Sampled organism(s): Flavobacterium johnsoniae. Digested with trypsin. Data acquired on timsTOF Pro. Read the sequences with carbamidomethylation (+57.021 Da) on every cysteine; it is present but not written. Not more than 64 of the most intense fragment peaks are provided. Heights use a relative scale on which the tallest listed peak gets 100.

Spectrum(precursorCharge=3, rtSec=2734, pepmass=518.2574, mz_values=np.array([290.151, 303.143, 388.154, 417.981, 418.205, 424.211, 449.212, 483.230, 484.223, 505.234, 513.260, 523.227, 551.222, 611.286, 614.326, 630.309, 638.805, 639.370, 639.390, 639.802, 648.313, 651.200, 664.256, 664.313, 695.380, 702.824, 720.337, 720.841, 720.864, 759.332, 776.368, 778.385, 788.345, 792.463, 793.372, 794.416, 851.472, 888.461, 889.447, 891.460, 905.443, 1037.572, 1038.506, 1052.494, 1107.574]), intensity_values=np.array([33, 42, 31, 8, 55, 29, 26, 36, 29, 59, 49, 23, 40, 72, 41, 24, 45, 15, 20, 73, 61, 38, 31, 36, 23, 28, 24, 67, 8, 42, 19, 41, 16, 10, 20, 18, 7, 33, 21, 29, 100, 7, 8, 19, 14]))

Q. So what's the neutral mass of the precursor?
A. The m/z less the proton mass (1.00728), all multiplied by 3, is 1551.750 Da.

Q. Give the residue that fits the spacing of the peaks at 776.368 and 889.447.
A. Observed 113.079, residue mass 113.084, matched to leucine or isoleucine (L/I).

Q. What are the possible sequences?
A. IYSHYIQMVQDR, probability 99%

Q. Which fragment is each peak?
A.
290.151,y2
418.205,y3
483.230,b4-H2O
551.222,internal YSHY
630.309,y5-H2O
638.805,y10²⁺
648.313,y5
664.313,b5
720.337,y11²⁺
759.332,y6-NH3
776.368,y6
889.447,y7
905.443,b7

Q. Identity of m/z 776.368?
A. At m/z 776.368 the ion is y6, which denotes the last 6 residues (QMVQDR), charge 1+.